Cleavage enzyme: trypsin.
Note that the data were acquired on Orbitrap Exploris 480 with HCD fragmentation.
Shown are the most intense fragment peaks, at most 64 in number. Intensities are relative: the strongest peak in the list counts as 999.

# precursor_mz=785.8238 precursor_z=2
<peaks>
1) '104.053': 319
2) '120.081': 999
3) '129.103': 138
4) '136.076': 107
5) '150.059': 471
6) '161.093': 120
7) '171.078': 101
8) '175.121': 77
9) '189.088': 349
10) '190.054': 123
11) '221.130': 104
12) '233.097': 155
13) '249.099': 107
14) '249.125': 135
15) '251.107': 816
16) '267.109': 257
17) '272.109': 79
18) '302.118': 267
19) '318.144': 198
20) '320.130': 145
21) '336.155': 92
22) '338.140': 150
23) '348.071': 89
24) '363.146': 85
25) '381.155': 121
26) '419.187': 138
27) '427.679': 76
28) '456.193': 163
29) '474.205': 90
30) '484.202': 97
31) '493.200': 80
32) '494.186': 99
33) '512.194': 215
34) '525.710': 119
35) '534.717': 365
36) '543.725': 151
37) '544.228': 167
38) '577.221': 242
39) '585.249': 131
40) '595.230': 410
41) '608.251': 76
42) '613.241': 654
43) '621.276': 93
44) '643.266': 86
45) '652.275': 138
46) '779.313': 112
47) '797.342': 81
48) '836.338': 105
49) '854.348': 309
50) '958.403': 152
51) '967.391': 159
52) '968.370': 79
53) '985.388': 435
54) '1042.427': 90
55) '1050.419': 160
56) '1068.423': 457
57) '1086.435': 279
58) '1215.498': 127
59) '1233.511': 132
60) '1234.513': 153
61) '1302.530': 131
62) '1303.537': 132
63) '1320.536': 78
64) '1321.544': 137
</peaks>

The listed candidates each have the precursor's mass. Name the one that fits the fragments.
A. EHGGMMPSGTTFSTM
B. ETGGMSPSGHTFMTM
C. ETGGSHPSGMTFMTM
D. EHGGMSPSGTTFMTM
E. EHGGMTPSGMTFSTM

Candidate E: EHGGMTPSGMTFSTM.

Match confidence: 99%
Assignments: 104.053 imm. M, 120.081 imm. F, 150.059 y1, 161.093 internal-ST-CO, 171.078 internal-ST-H2O, 189.088 internal-ST, 221.130 internal-TF-CO, 233.097 y2-H2O, 249.099 b2-H2O, 249.125 internal-TF, 251.107 y2, 267.109 b2, 318.144 internal-TFS-H2O, 320.130 y3-H2O, 336.155 internal-TFS, 338.140 y3, 363.146 b4-H2O, 381.155 b4, 427.679 b9^2+, 474.205 internal-PSGMT, 484.202 a5, 493.200 b10^2+, 494.186 b5-H2O, 512.194 b5, 534.717 b11-H2O^2+, 543.725 b11^2+, 544.228 b11^2+ 13C, 585.249 a6, 595.230 b6-H2O, 608.251 b12-H2O^2+, 613.241 b6, 621.276 internal-PSGMTF, 779.313 b8-H2O, 836.338 b9-H2O, 854.348 b9, 958.403 y9, 985.388 b10, 1068.423 b11-H2O, 1086.435 b11, 1215.498 b12-H2O, 1233.511 b12, 1234.513 b12 13C, 1302.530 b13-H2O, 1303.537 b13-H2O 13C, 1320.536 b13